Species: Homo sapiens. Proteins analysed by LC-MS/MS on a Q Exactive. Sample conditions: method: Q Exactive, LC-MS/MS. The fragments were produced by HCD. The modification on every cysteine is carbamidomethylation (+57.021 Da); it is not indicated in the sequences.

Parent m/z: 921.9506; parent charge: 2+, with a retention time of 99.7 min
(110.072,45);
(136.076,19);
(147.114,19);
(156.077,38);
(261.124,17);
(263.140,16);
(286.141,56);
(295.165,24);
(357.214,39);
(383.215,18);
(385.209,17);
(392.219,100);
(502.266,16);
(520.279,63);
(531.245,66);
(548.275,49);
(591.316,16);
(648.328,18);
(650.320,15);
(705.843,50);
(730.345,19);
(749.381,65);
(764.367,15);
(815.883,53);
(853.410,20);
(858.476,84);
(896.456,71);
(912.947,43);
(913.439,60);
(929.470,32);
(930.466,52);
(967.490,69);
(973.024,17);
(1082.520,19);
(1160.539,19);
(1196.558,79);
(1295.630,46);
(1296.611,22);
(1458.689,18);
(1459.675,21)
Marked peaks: y1 at 156.077 | y3 at 383.215 | y4 at 520.279 | y5 at 591.316 | y7 at 749.381 | y8 at 896.456 | y9 at 967.490 | y10 at 1082.520 | y11 at 1196.558 | y12 at 1295.630 | y12 2+ at 648.328 | y13 at 1458.689 | b3 at 286.141 | b4 at 385.209 | b5 at 548.275 | y4-H2O at 502.266 | a4 at 357.214 | precursor-H2O 2+ at 912.947 | precursor-NH3 2+ at 913.439 | VY internal at 263.140 | imm. H at 110.072 | imm. Y at 136.076
Sequence: LGDVYVNDAFGTAHRAH
Estimated confidence: 99%
Other candidates: none
Modifications: none; Molecular formula: C81H119N25O25; Theoretical neutral mass: 1841.8809 Da; Cleavages seen: 12 of 16; Order taken from the database: L1-D3, G11-T12, R15-A16